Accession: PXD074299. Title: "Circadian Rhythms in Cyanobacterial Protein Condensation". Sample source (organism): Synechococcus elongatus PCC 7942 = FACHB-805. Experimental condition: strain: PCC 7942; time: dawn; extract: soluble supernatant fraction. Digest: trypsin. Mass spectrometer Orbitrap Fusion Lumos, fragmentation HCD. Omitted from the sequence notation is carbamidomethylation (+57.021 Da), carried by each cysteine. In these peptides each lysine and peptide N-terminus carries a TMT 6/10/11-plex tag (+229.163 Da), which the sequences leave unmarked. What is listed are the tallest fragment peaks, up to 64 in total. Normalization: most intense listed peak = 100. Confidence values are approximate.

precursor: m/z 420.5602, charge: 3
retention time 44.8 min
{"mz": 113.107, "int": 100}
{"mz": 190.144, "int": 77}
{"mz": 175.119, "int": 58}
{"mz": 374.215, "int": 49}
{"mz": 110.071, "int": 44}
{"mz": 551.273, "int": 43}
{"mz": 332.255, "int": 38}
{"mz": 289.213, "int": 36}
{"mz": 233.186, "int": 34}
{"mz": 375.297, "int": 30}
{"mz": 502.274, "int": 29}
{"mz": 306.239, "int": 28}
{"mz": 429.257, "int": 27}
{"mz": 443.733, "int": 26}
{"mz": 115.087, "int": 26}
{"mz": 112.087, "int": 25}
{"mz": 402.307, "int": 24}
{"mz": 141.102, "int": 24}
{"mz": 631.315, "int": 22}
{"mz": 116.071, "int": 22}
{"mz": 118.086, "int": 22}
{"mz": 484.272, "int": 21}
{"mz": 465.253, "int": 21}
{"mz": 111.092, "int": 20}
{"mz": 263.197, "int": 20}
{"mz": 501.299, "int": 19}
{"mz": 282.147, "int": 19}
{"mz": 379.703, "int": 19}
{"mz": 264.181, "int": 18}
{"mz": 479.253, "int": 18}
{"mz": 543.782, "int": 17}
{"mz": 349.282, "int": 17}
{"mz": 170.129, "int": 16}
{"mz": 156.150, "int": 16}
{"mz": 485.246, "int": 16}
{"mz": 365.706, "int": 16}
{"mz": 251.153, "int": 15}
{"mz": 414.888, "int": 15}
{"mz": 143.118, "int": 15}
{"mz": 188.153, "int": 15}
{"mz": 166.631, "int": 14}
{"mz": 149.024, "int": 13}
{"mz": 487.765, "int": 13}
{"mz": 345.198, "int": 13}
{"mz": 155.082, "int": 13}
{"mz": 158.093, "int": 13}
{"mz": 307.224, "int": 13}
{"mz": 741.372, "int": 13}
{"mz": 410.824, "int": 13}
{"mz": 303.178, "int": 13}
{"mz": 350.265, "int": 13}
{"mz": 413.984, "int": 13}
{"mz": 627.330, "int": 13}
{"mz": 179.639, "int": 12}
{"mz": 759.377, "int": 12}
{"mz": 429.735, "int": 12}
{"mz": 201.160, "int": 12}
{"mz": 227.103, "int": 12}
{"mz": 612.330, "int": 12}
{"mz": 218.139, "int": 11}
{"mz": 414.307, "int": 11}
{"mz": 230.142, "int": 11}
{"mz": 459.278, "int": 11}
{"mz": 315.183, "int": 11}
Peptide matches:
- DRQEQAQR | confident, 99%
PTMs: only the fixed ones
Chemical formula: C47[13C]4H87N18[15N]O18
Theoretical neutral mass: 1258.6581 Da
Error: +0.5 ppm
Intensity explained: 30%
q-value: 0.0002
Species: Synechococcus elongatus
Order taken from the database: none
Peak identities: 112.087 [R-NH3 immonium], 158.093 [y1-NH3], 175.119 [y1], 251.153 [b2++], 303.178 [y2], 315.183 [b3++], 345.198 [b1], 374.215 [y3], 379.703 [b4++], 414.888 [precursor-NH3+++], 443.733 [b5++], 479.253 [b6++], 484.272 [b2-NH3], 485.246 [y4-NH3], 501.299 [b2], 502.274 [y4], 612.330 [b3-NH3], 631.315 [y5], 741.372 [b4-NH3], 759.377 [y6]